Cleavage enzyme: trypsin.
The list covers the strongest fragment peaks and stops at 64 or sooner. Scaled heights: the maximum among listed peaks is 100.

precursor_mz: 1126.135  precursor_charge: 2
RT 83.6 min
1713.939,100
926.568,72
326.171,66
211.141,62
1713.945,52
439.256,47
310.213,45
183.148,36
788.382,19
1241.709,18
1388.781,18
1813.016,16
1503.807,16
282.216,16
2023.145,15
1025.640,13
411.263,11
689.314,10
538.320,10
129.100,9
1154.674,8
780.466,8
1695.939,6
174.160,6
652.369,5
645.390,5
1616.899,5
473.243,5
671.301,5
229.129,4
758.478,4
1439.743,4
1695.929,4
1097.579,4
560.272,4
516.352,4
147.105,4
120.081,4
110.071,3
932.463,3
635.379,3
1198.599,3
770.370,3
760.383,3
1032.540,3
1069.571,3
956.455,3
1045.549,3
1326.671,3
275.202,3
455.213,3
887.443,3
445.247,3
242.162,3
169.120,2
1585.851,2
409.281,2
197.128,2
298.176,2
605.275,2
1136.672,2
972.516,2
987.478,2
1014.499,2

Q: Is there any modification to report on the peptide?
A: Yes, report acetylation on the N-terminus.

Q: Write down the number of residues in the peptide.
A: Its length is 20 residues.

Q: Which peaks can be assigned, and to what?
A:
- y8, 926.568
- b3, 326.171
- y15, 1713.945
- b4, 439.256
- internal-VPI, 310.213
- y11, 1241.709
- y12, 1388.781
- y16, 1813.016
- y13, 1503.807
- y18, 2023.145
- y9, 1025.640
- a4, 411.263
- internal-PIDFSE, 689.314
- b5, 538.320
- y10, 1154.674
- internal-PALEQL, 652.369
- y5, 645.390
- y14, 1616.899
- internal-PIDF, 473.243
- y6, 758.478
- y15-18, 1695.929
- b10, 1097.579
- internal-PIDFS, 560.272
- y4, 516.352
- F immonium, 120.081
- b6, 635.379
- internal-VPIV, 409.281
- internal-VP, 197.128
- a3, 298.176
- y10-18, 1136.672

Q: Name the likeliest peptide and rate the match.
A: [+42.0106]-SVPIVPIDFSEVPALEQLKK (firm)

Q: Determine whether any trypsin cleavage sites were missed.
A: 1 altogether: after K19.

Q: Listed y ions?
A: y4, y5, y6, y8, y9, y10, y11, y12, y13, y14, y15, y16 and y18.